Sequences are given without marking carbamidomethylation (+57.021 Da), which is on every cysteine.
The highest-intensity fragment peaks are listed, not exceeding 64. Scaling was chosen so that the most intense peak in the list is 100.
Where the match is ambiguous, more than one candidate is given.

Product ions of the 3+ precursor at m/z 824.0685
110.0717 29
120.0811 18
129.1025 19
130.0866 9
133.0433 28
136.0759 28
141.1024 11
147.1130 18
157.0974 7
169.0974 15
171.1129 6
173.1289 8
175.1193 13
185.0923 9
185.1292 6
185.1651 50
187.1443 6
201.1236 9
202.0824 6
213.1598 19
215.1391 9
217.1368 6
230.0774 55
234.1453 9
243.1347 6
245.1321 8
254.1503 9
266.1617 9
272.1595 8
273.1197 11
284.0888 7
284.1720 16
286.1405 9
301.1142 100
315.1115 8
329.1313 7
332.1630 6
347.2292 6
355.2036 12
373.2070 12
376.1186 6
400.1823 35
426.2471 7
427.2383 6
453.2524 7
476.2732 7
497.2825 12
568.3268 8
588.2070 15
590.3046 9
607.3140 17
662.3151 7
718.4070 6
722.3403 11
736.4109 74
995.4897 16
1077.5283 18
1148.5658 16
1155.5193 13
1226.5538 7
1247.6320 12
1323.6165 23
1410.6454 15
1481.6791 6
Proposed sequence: LVCTASLMLASPACGSDPAAAAAHK, 0.99
Mods: only the fixed ones | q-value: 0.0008 | Observed mass: 2469.184 Da
Peak labels:
* 147.1130 = y1
* 284.1720 = y2
* 426.2471 = y4
* 497.2825 = y5
* 568.3268 = y6
* 736.4109 = y8
* 995.4897 = y11
* 1155.5193 = y12
* 1226.5538 = y13
* 1323.6165 = y14
* 662.3151 = y14++
* 1410.6454 = y15
* 1481.6791 = y16
* 213.1598 = b2
* 129.1025 = y1-H2O
* 130.0866 = y1-NH3
* 266.1617 = y2-H2O
* 185.1651 = a2
* 254.1503 = internal ASL-H2O
* 272.1595 = internal ASL
* 332.1630 = internal SLM
* 373.2070 = internal TASL
* 588.2070 = internal PACGSD
* 110.0717 = immonium H
* 133.0433 = immonium C(cam)

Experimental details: The study's record names Spodoptera frugiperda and Trichoplusia ni. Sample conditions: strain: Sf21; material: cells; extract: tryptic peptides, high pH reversed-phase prefractionated; method: MaxQuant Andromeda peak list, HCD FTMS. The protein sample was treated with trypsin for digestion. The software merged each recognised isotope cluster into one peak at charge 1.